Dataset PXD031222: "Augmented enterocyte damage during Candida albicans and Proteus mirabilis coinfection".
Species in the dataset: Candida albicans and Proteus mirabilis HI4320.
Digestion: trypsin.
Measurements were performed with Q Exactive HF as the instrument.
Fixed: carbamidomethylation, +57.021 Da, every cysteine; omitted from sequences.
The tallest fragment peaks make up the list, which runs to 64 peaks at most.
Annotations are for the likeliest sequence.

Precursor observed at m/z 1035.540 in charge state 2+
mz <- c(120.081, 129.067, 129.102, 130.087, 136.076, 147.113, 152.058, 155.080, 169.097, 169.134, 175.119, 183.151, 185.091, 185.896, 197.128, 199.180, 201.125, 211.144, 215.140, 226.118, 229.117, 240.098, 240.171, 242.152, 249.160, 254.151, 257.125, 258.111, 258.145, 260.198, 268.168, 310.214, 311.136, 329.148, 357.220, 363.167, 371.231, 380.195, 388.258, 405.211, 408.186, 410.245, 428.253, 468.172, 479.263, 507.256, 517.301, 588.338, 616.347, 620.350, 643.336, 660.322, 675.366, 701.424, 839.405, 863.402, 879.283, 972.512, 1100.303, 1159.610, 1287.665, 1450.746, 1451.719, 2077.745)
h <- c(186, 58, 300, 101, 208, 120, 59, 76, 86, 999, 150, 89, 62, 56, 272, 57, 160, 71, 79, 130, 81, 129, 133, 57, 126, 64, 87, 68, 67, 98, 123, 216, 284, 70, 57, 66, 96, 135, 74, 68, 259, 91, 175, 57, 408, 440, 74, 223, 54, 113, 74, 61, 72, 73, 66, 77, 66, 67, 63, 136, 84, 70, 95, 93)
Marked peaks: 129.102 [y1-18], 130.087 [y1-17], 136.076 [Imm-Y], 147.113 [y1], 240.098 [b2], 260.198 [y2], 268.168 [int(APV)], 310.214 [int(PVL)], 311.136 [b3], 329.148 [int(AEQ)], 363.167 [int(YQA)], 371.231 [y3-17], 380.195 [a4], 388.258 [y3], 408.186 [b4], 479.263 [a5], 507.256 [b5], 517.301 [y4], 588.338 [y5], 620.350 [b6], 701.424 [y6], 1159.610 [y10], 1287.665 [y11], 1450.746 [y12]
Plausible peptides:
- [Gln->pyro-Glu]-QQAPVLYQAMQQIAEQLK [0.99]
Chemical formula: C92H148N24O28S
Calculated mass: 2069.0616 Da
Intensity explained: 46%
From protein: Pantothenate synthetase (panC, B4EUD2)
Location: 199-216
Species: Proteus mirabilis
Observed mass: 2069.065 Da